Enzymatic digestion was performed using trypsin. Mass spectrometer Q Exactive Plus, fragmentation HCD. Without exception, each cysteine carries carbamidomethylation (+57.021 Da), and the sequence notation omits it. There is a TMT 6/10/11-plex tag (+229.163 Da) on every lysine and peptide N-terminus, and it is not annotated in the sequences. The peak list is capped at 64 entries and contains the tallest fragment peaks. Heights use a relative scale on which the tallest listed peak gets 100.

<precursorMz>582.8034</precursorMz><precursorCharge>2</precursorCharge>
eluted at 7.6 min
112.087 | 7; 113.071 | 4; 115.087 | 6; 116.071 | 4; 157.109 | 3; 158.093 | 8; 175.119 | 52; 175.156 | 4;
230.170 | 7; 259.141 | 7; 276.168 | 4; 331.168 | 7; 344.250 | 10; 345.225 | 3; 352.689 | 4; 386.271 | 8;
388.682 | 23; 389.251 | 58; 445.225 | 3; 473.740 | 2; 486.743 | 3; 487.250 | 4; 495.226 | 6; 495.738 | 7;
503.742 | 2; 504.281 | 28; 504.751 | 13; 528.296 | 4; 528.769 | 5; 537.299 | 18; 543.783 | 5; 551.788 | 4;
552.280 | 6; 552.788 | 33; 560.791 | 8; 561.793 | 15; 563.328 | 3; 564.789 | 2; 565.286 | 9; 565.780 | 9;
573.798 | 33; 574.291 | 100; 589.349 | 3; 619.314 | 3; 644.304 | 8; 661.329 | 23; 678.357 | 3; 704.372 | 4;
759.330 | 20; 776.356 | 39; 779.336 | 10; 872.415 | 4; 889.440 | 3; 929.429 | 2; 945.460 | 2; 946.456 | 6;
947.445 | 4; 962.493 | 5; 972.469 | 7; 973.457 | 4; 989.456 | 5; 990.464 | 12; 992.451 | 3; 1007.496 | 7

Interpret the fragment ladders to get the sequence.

Neutral mass 1163.592 Da (precursor m/z 582.8034, 2+).

With water plus a proton (19.018) as the starting point, the y ladder from the C-terminus reads:
y1 175.119: +156.101 = R
y2 276.168: +101.049 = T
y3 389.251: +113.083 = L/I
y4 504.281: +115.030 = D
y6 779.336: +275.055 = perhaps C(+57.02) + D (order unknown)
Subtracting the last y ion from MH+: 385.26 = R with the terminal +229.16

b ladder from the N-terminus, baseline proton = 1.007:
b1 386.271: +385.264 = R with the terminal +229.16
b3 661.329: +275.058 = perhaps C(+57.02) + D (order unknown)
b4 776.356: +115.027 = D
b5 889.440: +113.084 = L/I
The last b ion falls 257.15 short of MH+ minus water, which corresponds to perhaps R + T (order unknown)

Reading, N- to C-terminus: R[gap 275.058]DLTR (unresolved stretches are given as masses). I and L are not distinguished.

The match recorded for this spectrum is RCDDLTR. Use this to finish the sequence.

275.058 Da is C[Carbamidomethyl]D, whose residues add up to 275.058.
The peptide's calculated mass is 1163.592 Da.

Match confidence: high, 99%
Ion assignments: 112.087 imm(R-NH3) | 157.109 y1-H2O | 158.093 y1-NH3 | 175.119 y1 | 230.170 cleaved tag | 259.141 y2-NH3 | 276.168 y2 | 386.271 b1 | 388.682 b4++ | 389.251 y3 | 445.225 b5++ | 486.743 b6-H2O++ | 487.250 y4-NH3 | 504.281 y4 | 528.296 b2-H2O | 573.798 p-H2O++ | 574.291 p-NH3++ | 644.304 b3-NH3 | 661.329 b3 | 759.330 b4-NH3 | 776.356 b4 | 779.336 y6 | 872.415 b5-NH3 | 889.440 b5 | 972.469 b6-H2O | 973.457 b6-NH3